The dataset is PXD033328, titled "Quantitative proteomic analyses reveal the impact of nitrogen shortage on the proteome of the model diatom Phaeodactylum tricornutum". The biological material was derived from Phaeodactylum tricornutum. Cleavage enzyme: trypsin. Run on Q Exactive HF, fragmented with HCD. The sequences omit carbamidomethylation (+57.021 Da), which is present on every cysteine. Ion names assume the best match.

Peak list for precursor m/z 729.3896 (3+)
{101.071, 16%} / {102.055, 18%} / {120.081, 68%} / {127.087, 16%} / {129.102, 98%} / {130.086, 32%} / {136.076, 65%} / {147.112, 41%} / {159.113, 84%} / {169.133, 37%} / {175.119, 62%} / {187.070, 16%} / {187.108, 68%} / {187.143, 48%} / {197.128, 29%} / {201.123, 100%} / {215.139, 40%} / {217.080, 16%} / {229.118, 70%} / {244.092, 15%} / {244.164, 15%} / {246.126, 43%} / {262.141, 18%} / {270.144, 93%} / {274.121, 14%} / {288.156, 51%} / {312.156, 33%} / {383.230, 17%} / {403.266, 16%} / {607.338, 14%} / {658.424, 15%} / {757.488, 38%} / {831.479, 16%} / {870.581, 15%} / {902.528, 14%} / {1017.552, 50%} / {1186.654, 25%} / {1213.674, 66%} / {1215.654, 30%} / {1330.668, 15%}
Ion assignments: 147.112: y1, 403.266: y4, 831.479: y8, 902.528: y9, 1017.552: y10, 1213.674: y12, 607.338: y12(2+), 187.108: b2, 288.156: b3, 129.102: y1-H2O, 130.086: y1-NH3, 270.144: b3-H2O, 383.230: b4-H2O, 159.113: a2, 244.092: EGG internal, 312.156: PVD internal, 102.055: imm E
Peptide call: SVTILSEGGEPVDASVIEAGKK - 90%
Molecular formula: C94H160N24O35
Calculated mass: 2185.1478 Da
Precursor mass error: -0.4 ppm
Explained intensity: 47%
Cleavages seen: 8 of 21
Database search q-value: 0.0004
Protein match: Cytosol aminopeptidase domain-containing protein (PTTT1_LOCUS52134, A0A8J9XCY1)
Residues: 98-119
Protein's organism: Phaeodactylum tricornutum
Stretches of unproven order: S1-V2, I4-E10, P11-V12, S15-E18, A19-K21